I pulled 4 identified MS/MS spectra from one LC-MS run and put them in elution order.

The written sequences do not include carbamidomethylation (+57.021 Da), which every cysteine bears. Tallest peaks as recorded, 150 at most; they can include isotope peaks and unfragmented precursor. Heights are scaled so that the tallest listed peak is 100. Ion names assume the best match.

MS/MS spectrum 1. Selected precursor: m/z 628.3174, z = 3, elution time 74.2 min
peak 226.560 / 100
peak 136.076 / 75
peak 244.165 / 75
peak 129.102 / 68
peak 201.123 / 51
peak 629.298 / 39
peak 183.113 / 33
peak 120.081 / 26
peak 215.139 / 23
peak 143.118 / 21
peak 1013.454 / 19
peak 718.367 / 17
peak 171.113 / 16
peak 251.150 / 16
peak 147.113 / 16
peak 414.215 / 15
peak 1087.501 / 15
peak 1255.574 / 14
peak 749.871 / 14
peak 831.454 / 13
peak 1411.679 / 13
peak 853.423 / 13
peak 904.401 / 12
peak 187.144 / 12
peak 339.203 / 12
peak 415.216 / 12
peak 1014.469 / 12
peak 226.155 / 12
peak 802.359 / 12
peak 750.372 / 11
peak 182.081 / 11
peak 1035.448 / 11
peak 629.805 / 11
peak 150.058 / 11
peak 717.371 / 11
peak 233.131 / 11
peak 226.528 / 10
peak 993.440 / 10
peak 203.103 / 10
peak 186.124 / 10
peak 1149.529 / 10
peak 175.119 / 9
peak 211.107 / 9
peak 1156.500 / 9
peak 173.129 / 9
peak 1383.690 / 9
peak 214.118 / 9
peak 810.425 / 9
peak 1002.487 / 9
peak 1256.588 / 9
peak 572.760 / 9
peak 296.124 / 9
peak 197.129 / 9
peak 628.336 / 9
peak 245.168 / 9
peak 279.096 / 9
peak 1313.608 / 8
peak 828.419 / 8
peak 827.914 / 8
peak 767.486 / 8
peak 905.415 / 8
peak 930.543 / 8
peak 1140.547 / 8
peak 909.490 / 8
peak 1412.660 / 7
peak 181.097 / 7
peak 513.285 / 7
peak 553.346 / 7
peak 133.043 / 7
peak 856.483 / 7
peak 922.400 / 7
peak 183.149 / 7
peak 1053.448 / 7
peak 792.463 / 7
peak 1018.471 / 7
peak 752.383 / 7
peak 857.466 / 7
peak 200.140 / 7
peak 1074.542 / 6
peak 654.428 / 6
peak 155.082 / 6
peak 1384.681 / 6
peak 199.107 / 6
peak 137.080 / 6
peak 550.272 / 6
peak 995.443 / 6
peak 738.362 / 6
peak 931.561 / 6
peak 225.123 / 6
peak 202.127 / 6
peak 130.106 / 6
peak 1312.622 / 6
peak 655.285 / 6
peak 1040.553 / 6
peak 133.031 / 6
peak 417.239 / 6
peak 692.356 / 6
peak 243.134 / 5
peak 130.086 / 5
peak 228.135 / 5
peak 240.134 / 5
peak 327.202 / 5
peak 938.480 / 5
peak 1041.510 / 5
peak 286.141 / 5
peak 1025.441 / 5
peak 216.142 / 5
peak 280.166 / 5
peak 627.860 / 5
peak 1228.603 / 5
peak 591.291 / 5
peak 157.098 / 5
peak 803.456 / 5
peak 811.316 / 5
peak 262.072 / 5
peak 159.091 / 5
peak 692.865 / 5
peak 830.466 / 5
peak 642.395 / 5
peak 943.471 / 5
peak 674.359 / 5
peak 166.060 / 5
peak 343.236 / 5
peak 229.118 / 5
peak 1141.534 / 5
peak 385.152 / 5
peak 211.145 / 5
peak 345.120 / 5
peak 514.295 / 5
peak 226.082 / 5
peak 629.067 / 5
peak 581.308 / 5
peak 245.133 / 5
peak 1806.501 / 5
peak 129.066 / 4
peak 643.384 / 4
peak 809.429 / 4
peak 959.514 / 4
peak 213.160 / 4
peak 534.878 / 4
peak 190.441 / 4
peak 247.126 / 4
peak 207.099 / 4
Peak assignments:
147.113,y1
244.165,y2
343.236,y3
809.429,y7
1383.690,y12
692.356,y12^2
749.871,y13^2
827.914,y15^2
229.118,b2
286.141,b3
129.102,y1-18
130.086,y1-17
226.155,y2-18
581.308,y10-18^2
211.107,b2-18
1228.603,b12-18
201.123,a2
120.081,immonium F
136.076,immonium Y
130.106,y1-18 13C
137.080,immonium Y 13C
202.127,a2 13C
245.168,y2 13C
750.372,y13^2 13C
828.419,y15^2 13C
Hits:
1. EVGVDGFRVDTAMYVPK, probability 0.90
Calculated mass: 1881.9295 Da
Intensity explained: 29%
Precursor neutral mass: 1881.930 Da

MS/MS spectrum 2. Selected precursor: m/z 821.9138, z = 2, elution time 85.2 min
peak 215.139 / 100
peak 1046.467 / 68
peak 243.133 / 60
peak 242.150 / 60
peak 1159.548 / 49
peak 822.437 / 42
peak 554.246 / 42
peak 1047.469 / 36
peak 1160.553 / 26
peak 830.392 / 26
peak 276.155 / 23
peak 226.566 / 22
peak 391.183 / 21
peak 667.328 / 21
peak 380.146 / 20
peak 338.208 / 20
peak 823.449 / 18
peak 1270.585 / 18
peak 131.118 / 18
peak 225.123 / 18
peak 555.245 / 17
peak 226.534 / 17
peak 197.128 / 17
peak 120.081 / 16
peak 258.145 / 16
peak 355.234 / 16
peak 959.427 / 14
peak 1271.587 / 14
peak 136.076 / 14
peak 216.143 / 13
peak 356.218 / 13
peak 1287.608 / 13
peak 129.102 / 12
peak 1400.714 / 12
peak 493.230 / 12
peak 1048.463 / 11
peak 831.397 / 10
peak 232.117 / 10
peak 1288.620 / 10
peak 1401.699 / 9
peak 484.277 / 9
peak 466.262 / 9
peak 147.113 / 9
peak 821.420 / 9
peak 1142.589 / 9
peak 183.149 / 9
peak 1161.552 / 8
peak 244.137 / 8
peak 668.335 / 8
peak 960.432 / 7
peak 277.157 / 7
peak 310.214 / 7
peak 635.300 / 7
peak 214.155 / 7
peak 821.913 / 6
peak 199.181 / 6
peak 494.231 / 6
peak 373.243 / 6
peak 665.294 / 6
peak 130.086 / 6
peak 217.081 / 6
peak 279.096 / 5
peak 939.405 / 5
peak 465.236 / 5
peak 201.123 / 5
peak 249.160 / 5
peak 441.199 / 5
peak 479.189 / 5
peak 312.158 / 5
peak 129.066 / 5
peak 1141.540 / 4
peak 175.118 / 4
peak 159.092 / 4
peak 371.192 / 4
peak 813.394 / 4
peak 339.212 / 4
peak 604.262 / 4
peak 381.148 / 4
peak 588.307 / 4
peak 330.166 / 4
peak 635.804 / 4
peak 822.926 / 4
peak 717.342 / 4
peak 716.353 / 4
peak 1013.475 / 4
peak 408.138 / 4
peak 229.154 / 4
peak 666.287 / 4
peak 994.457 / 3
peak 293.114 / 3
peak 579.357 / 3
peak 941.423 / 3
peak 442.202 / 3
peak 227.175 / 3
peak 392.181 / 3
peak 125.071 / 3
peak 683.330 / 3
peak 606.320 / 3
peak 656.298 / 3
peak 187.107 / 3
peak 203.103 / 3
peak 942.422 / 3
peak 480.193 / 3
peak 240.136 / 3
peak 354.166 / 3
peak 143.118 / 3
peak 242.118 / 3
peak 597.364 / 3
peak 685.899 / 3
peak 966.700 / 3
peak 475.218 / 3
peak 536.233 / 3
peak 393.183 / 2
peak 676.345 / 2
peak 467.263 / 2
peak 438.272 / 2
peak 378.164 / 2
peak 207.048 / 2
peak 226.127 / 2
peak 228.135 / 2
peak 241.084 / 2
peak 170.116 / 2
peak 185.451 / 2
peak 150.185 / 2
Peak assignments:
147.113,y1
276.155,y2
391.183,y3
554.246,y4
667.328,y5
830.392,y6
959.427,y7
1046.467,y8
1159.548,y9
1287.608,y10
243.133,b2
356.218,b3
484.277,b4
597.364,b5
129.102,y1-18
130.086,y1-17
258.145,y2-18
536.233,y4-18
941.423,y7-18
1141.540,y9-18
1270.585,y10-17
635.300,y10-18^2
225.123,b2-18
338.208,b3-18
466.262,b4-18
215.139,a2
813.394,precursor-17^2
821.913,precursor^2
199.181,IL-28 internal
201.123,LS internal
214.155,LQ-28 internal
217.081,SE internal
227.175,IL internal
242.150,LQ internal
279.096,YD internal
293.114,EY internal
312.158,LSE-18 internal
330.166,LSE internal
355.234,ILQ internal
380.146,SEY internal
392.181,IYD internal
408.138,YDE internal
493.230,LSEY internal
555.245,YIYD internal
136.076,immonium Y
216.143,a2 13C
226.127,b2-18 13C
244.137,b2 13C
277.157,y2 13C
339.212,b3-18 13C
381.148,SEY internal 13C
467.263,b4-18 13C
494.231,LSEY internal 13C
635.804,y10-18^2 13C
668.335,y5 13C
831.397,y6 13C
942.422,y7-18 13C
960.432,y7 13C
1047.469,y8 13C
1160.553,y9 13C
1161.552,y9 13C2
1271.587,y10-17 13C
1288.620,y10 13C
Hits:
1. EILQLSEYIYDEK, probability 0.99
Calculated mass: 1641.8138 Da
Intensity explained: 71%
Precursor neutral mass: 1641.813 Da

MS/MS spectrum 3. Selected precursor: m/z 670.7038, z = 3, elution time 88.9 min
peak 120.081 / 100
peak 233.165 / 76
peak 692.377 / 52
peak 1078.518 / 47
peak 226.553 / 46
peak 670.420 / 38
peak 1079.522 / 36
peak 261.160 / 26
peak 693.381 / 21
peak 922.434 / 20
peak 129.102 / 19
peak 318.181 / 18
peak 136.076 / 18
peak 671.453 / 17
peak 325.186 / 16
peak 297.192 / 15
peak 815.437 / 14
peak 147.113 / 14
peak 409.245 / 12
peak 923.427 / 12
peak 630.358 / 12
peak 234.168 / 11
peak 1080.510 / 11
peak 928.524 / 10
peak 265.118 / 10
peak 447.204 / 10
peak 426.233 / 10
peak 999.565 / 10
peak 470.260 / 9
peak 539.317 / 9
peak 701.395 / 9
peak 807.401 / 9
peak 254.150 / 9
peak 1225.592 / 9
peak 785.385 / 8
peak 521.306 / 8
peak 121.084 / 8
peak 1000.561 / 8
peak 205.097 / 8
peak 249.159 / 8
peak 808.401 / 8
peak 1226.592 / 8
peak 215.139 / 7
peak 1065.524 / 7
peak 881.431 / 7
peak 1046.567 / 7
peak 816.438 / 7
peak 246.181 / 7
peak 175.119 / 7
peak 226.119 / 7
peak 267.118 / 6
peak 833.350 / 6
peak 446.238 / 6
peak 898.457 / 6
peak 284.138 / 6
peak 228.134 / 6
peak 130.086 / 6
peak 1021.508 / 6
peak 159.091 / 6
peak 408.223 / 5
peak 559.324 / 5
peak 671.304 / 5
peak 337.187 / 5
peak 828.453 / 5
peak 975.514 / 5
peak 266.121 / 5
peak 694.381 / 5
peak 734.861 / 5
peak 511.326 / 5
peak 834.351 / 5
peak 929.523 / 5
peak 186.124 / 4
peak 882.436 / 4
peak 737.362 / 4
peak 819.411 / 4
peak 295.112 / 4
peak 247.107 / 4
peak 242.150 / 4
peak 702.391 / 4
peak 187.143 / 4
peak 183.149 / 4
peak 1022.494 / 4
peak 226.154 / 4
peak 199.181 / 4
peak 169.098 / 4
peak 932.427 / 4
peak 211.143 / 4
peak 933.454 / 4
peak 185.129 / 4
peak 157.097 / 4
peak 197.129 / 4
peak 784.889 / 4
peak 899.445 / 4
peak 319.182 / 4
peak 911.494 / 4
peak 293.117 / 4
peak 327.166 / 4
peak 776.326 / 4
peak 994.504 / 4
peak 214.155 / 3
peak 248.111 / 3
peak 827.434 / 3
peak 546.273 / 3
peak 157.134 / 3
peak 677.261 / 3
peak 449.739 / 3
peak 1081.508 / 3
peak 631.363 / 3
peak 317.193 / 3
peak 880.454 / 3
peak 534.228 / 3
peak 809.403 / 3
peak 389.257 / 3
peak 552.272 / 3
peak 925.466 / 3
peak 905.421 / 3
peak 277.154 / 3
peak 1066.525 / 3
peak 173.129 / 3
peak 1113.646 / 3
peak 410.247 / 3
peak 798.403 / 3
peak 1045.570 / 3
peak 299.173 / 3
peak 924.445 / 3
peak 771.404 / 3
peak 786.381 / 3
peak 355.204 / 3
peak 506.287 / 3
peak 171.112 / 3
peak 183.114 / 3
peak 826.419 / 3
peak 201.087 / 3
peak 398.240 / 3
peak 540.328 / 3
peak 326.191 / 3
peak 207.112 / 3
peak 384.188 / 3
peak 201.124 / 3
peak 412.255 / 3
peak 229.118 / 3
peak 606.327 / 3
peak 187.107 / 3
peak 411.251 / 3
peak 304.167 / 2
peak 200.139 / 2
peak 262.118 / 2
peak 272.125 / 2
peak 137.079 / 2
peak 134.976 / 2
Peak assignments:
175.119,y1
317.193,y3
446.238,y4
559.324,y5
630.358,y6
701.395,y7
815.437,y8
408.223,y8^2
928.524,y9
999.565,y10
242.150,b2
785.385,b7
898.457,b8
798.403,y8-17
911.494,y9-17
552.272,b5-18
880.454,b8-18
881.431,b8-17
214.155,a2
631.363,y6 13C
786.381,b7 13C
816.438,y8 13C
882.436,b8-17 13C
929.523,y9 13C
1000.561,y10 13C
Hits:
1. QIAEQTNLLALNAAIEAAR, probability 0.90
Calculated mass: 2009.0906 Da
Intensity explained: 12%
Precursor neutral mass: 2009.090 Da
Probable co-eluting peptide: LFGVDDPWYVK [z=2] - y1 147.113, y2 246.181, b2 261.160, b3 318.181, y3 409.245, y5 692.377, y6 807.401, y7 922.434, y9 1078.518, y10 1225.592

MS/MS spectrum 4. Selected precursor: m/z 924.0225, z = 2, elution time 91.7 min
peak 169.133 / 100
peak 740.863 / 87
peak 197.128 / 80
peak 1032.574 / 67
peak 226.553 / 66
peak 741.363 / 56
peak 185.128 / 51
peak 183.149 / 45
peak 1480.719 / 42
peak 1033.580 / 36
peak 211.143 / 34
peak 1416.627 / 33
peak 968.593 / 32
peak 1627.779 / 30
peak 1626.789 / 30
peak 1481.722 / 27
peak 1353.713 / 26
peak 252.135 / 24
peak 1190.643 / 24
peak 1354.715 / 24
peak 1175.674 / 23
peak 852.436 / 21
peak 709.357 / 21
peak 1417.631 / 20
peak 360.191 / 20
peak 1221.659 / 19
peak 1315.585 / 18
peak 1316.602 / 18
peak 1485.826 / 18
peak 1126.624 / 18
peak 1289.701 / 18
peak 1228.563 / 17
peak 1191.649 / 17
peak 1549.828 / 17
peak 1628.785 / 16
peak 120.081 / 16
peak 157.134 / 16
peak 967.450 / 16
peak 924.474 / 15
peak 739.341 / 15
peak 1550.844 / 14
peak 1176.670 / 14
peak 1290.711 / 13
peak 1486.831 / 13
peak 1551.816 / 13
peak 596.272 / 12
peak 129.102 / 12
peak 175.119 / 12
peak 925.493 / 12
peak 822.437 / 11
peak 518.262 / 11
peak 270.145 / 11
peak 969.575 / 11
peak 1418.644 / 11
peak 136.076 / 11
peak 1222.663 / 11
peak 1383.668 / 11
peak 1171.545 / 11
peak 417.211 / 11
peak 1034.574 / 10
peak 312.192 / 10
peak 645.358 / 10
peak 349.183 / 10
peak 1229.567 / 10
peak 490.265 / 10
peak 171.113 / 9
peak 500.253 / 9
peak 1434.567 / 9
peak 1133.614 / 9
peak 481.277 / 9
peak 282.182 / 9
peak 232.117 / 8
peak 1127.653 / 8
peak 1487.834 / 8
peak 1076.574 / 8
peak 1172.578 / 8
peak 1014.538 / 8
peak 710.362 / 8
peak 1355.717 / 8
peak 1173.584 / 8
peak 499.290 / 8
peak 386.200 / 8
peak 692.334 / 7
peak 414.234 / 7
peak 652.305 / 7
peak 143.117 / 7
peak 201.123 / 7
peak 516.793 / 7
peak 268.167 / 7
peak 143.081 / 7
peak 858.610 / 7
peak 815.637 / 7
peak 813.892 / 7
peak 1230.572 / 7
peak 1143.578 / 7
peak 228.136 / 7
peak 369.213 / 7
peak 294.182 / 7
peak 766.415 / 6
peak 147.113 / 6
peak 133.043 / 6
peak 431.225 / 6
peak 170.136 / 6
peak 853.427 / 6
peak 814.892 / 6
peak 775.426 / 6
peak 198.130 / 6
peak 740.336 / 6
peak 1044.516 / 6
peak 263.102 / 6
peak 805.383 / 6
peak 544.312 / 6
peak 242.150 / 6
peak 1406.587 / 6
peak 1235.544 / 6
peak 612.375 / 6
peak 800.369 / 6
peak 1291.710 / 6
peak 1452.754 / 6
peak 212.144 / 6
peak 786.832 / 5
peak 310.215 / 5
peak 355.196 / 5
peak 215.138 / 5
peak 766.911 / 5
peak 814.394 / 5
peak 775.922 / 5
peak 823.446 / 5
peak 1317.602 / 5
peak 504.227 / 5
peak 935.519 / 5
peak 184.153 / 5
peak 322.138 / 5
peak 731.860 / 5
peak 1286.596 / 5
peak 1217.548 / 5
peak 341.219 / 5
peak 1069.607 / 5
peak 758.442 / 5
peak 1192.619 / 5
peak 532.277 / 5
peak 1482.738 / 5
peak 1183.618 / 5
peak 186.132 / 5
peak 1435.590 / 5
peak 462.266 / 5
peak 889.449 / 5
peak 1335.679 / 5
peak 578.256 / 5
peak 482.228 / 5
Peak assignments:
147.113,y1
482.228,y4
596.272,y5
709.357,y6
822.437,y7
935.519,y8
1032.574,y9
516.793,y9^2
1133.614,y10
1190.643,y11
1353.713,y12
1452.754,y13
1549.828,y14
775.426,y14^2
185.128,b2
129.102,y1-18
578.256,y5-18
645.358,y6-64
692.334,y6-17
758.442,y7-64
1289.701,y12-64
1335.679,y12-18
1485.826,y14-64
766.415,y14-18^2
157.134,a2
136.076,immonium Y
186.132,b2 13C
710.362,y6 13C
766.911,y14-18^2 13C
775.922,y14^2 13C
823.446,y7 13C
1033.580,y9 13C
1191.649,y11 13C
1290.711,y12-64 13C
1291.710,y12-64 13C2
1354.715,y12 13C
1355.717,y12 13C2
1486.831,y14-64 13C
1487.834,y14-64 13C2
1550.844,y14 13C
Hits:
1. ALIPVYGTPLILNTM(ox)SK, probability 0.99
Calculated mass: 1846.0274 Da
Intensity explained: 26%
Precursor neutral mass: 1846.030 Da

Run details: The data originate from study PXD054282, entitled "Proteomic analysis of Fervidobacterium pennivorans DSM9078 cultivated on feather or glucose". Sample source (organism): Fervidobacterium pennivorans DSM 9078. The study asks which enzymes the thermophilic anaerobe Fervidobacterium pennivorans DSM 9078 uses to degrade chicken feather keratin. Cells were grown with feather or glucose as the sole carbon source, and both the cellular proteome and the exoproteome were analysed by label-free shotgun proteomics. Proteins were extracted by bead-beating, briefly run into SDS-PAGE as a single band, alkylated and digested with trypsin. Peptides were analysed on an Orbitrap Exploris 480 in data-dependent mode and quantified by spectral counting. Conditions of this sample: strain: DSM 9078; genome: CP003260. Digestion protease: trypsin. Acquisition instrument: Orbitrap Exploris 480.